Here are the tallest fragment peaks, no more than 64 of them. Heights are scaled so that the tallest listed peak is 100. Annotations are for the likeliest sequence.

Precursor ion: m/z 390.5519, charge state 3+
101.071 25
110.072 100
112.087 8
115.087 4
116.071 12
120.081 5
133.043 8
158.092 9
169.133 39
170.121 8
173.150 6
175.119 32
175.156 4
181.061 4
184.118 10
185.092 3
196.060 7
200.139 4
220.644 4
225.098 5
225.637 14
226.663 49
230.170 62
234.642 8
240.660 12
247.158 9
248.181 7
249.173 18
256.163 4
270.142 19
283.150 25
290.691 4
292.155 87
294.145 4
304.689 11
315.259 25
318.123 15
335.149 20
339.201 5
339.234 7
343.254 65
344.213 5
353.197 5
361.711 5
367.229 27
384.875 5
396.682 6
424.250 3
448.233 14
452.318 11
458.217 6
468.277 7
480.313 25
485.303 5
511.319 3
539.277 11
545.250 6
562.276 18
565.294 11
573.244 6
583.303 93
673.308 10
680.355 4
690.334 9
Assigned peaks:
| m/z | ion |
|---|---|
| 175.119 | y_1 |
| 335.149 | y_2 |
| 448.233 | y_3 |
| 562.276 | y_4 |
| 690.334 | y_5 |
| 343.254 | b_1 |
| 480.313 | b_2 |
| 240.660 | b_2++ |
| 304.689 | b_3++ |
| 361.711 | b_4++ |
| 158.092 | y_1-NH3 |
| 318.123 | y_2-NH3 |
| 545.250 | y_4-NH3 |
| 673.308 | y_5-NH3 |
| 353.197 | b_4-NH3++ |
| 315.259 | a_1 |
| 452.318 | a_2 |
| 384.875 | p-NH3+++ |
| 101.071 | Imm-Q |
| 110.072 | Imm-H |
| 112.087 | Imm-R-NH3 |
| 133.043 | Imm-C(cam) |
| 230.170 | intact tag |
ID: (+229.16)-LHQNIC(+57.02)R, probability 99%
Modified residues: a TMT 6/10/11-plex tag on the N-terminus and carbamidomethylation on C6
Chemical formula: C46[13C]4H85N16[15N]O13S
Theoretical neutral mass: 1168.6338 Da
Error: +0.1 ppm
Share of listed intensity explained: 47%
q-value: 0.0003
Protein: Phenylalanine--tRNA ligase beta subunit (Farsb, Q9WUA2)
Location: 146-152
Species: Mus musculus
Precursor neutral mass: 1168.634 Da

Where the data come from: The biological source of the sample is Mus musculus. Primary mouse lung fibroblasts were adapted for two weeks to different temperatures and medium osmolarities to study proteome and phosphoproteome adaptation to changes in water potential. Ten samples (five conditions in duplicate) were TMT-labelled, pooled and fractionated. Sample conditions: material: primary lung fibroblasts; tmt channels: control, hypoosmotic, hyperosmotic, low temperature, high temperature (duplicates) mixed in one run. Protein digestion was performed with trypsin. Which instrument and fragmentation? Q Exactive and HCD.